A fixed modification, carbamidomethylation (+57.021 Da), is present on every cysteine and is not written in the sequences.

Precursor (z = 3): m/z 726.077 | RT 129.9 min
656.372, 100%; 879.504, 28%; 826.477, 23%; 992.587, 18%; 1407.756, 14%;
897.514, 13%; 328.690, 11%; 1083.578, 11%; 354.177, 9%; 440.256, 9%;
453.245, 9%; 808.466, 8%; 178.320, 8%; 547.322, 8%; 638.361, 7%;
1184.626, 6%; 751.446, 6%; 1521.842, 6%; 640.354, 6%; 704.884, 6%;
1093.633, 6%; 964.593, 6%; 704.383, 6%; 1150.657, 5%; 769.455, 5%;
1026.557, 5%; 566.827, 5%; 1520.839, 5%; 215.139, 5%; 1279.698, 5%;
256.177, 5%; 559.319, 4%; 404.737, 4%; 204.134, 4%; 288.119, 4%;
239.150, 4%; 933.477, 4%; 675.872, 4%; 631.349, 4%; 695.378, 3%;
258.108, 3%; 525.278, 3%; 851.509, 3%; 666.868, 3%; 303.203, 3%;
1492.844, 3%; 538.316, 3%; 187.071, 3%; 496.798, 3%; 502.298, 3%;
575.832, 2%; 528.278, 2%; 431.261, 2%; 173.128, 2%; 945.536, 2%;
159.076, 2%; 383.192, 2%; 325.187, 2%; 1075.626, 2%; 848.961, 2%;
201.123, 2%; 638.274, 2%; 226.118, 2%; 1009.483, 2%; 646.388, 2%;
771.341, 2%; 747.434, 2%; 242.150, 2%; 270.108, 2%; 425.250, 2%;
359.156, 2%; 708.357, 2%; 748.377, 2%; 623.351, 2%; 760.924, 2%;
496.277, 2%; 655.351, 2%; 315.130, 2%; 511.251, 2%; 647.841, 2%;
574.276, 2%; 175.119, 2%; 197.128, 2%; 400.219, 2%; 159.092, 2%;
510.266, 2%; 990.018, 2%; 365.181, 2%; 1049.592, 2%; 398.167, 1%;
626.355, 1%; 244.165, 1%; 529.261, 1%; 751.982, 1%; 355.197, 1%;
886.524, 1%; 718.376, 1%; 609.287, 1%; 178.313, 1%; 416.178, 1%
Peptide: VRPGDILGALTGEAGIPGAQVGK
Reliability: 99%
Other candidates: -
Mods: none; Chemical formula: C95H162N28O30; Monoisotopic mass: 2175.2012 Da; Share of listed intensity explained: 86%; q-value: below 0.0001; Measured neutral mass: 2175.209 Da
Ions assigned:
159.076 internal-TG
187.071 internal-GE
197.128 internal-LT-H2O
204.134 y2
215.139 internal-LT
226.118 internal-PGA
239.150 b2-NH3
242.150 internal-LGA
256.177 b2
258.108 internal-GEA
270.108 internal-PGD
288.119 internal-TGE
303.203 y3
315.130 internal-GEAG
325.187 internal-GIPG
328.690 y7²⁺
354.177 internal-PGAQ
359.156 internal-TGEA
383.192 internal-PGDI
404.737 b8²⁺
431.261 y4
440.256 b9²⁺
453.245 internal-PGAQV
496.277 internal-PGDIL
496.798 b10²⁺
502.298 y5
510.266 internal-PGAQVG
525.278 b5
538.316 b11-H2O²⁺
547.322 b11²⁺
559.319 y6
566.827 b12-H2O²⁺
575.832 b12²⁺
631.349 b13-H2O²⁺
638.361 b6
640.354 b13²⁺
656.372 y7
666.868 b14-H2O²⁺
675.872 b14²⁺
695.378 b15-H2O²⁺
704.383 b15²⁺
704.884 b15²⁺ M+1
751.446 b7
760.924 b16²⁺
769.455 y8
808.466 b8
826.477 y9
851.509 a9
879.504 b9
897.514 y10
964.593 a10
992.587 b10
1026.557 y11
1075.626 b11-H2O
1083.578 y12
1093.633 b11
1150.657 b12
1184.626 y13
1279.698 b13
1407.756 b15
1492.844 a16
1520.839 b16
1521.842 b16 M+1

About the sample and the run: The study asks whether a non-polymerizing form of uromodulin that keeps the external hydrophobic patch (THP+EHP) exists in urine and serum. Uromodulin was immunoprecipitated from human urine (after removing polymerizing THP) or from serum and digested with trypsin or chymotrypsin to map its C terminus by LC-MS/MS with different fragmentation modes. Experimental condition: organism: Homo sapiens; method: Orbitrap Fusion Lumos, trypsin digest, EThcD. Protease: trypsin. Fragmentation used: HCD.